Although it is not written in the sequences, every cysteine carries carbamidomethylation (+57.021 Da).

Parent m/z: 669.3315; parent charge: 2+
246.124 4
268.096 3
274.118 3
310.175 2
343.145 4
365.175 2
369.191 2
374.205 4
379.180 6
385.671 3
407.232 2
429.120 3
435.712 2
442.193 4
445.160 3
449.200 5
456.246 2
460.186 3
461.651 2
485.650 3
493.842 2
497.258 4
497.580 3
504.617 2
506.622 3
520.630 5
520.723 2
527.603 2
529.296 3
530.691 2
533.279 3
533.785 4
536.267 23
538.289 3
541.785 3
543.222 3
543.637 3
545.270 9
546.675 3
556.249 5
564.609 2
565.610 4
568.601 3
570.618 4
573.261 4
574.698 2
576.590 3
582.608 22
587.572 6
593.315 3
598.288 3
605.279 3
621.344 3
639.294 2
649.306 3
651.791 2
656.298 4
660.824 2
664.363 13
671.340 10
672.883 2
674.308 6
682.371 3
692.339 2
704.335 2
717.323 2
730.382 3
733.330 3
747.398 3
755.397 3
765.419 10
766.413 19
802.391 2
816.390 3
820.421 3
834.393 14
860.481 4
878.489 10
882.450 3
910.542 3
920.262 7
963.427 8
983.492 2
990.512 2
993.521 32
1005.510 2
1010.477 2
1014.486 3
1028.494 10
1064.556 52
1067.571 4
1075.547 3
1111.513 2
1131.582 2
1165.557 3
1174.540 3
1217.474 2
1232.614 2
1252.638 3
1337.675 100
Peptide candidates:
  SWADLTKPEYK | confident, 99%
Modifications: none; Theoretical neutral mass: 1336.6663 Da; Matched intensity: 36%; Backbone bonds with an ion: 7 of 10; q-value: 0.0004; Measured neutral mass: 1336.648 Da
Annotation: 310.175 is y(2); 536.267 is y(4); 664.363 is y(5); 765.419 is y(6); 878.489 is y(7); 993.521 is y(8); 497.258 is y(8)++; 1064.556 is y(9); 274.118 is b(2); 460.186 is b(4); 573.261 is b(5); 674.308 is b(6); 802.391 is b(7); 1028.494 is b(9); 747.398 is y(6)-H2O; 374.205 is y(6)-H2O++; 860.481 is y(7)-H2O; 1232.614 is y(10)-H2O; 656.298 is b(6)-H2O; 882.450 is b(8)-NH3; 1010.477 is b(9)-H2O; 1174.540 is b(10)-NH3; 246.124 is a(2); 545.270 is a(5); 660.824 is prec-NH3++; 456.246 is internal TKPE

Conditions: The proteins underwent trypsin digestion. Spectra from timsTOF Pro.